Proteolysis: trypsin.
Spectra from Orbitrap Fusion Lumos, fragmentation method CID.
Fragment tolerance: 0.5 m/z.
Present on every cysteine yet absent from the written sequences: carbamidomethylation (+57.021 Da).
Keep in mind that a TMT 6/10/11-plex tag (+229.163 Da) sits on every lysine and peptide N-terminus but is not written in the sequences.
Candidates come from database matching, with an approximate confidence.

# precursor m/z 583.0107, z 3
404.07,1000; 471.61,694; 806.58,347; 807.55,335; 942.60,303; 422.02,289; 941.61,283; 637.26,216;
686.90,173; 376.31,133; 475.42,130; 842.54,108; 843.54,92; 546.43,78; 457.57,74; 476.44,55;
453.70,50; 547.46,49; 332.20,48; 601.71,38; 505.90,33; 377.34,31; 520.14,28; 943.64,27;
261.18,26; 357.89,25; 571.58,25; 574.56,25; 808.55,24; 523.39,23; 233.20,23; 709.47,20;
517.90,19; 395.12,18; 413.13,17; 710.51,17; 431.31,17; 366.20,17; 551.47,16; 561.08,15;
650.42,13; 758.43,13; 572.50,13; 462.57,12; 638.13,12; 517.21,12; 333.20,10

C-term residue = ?
Lysine, symbol K.

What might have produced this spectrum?
LQDQQVPYAVK, high

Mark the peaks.
376.31  y1
377.34  y1 13C
404.07  y5++
422.02  b5++
471.61  b6++
475.42  y2
476.44  y2 13C
546.43  y3
637.26  b9++
709.47  y4
806.58  y5
842.54  b5
941.61  b6

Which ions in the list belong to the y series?
y1, y2, y3, y4 and y5.

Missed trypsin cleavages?
Count: 0.

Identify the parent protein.
Chitinase-3-like protein 2 (CHI3L2, Q15782), residues 319 to 329.